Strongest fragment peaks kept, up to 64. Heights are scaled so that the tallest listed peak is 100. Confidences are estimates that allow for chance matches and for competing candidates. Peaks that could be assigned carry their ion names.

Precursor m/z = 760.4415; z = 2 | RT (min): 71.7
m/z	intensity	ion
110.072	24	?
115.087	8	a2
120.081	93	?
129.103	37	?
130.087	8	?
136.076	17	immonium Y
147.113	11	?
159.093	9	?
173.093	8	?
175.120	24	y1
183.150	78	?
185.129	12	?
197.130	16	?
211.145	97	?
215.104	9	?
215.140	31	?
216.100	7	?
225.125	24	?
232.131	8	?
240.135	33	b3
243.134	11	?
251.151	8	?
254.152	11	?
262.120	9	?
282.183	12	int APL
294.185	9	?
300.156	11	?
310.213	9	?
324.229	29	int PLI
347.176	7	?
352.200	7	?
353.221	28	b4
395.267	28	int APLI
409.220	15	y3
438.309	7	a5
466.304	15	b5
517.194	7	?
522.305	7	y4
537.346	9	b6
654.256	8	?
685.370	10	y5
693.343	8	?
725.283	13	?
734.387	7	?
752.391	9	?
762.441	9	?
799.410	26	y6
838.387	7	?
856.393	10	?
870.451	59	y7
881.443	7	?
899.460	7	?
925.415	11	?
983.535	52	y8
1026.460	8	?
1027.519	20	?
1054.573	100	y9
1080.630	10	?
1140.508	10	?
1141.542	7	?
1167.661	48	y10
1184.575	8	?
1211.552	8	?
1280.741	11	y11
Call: AAPLIALANYIAYR (good)
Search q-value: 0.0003; Stretches of unproven order: A1-P3, A12-Y13

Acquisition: Proteolytic enzyme: trypsin. MS2 fragmentation method: HCD.